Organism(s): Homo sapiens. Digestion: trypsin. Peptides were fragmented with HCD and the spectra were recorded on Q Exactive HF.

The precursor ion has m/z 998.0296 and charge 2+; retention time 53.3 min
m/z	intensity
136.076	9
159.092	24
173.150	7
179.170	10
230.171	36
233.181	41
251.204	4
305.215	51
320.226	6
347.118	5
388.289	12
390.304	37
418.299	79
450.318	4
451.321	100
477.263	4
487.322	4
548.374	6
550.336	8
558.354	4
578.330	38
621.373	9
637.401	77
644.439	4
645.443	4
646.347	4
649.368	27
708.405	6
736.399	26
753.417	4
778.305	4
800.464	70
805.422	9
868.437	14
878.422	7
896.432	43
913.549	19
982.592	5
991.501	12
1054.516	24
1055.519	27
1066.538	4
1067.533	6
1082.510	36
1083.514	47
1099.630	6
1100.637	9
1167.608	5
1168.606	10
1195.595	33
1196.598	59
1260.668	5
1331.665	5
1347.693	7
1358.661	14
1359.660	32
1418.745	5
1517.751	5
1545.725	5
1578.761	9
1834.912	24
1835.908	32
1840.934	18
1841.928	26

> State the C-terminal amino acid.
Lysine, K.

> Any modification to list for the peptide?
Yes. Present: a TMTpro tag on the N-terminus, carbamidomethylation on C2, carbamidomethylation on C5 and a TMTpro tag on K10.

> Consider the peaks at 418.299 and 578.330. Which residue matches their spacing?
Difference 160.031, in line with cysteine (C) with carbamidomethylation (residue mass 160.031).

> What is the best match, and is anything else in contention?
[TMTpro]-LC[Carbamidomethyl]ASC[Carbamidomethyl]WIYWK[TMTpro], 0.99

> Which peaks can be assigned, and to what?
y1 (451.321) | b1 (418.299) | y2 (637.401) | y3 (800.464) | cleaved tag (305.215) | b6 13C (1083.514) | b5 (896.432) | b2 (578.330) | a1 (390.304) | b6 (1082.510) | b7 (1195.595) | a6 13C (1055.519) | b3 (649.368) | b4 (736.399) | a6 (1054.516) | imm. W (159.092) | y4 (913.549) | a5 (868.437) | b8 (1358.661) | a3 (621.373) | imm. Y (136.076) | a2 (550.336) | b5-H2O (878.422) | y5 (1099.630) | a4 (708.405) | int C[Carbamidomethyl]W (347.118) | a7 (1167.608)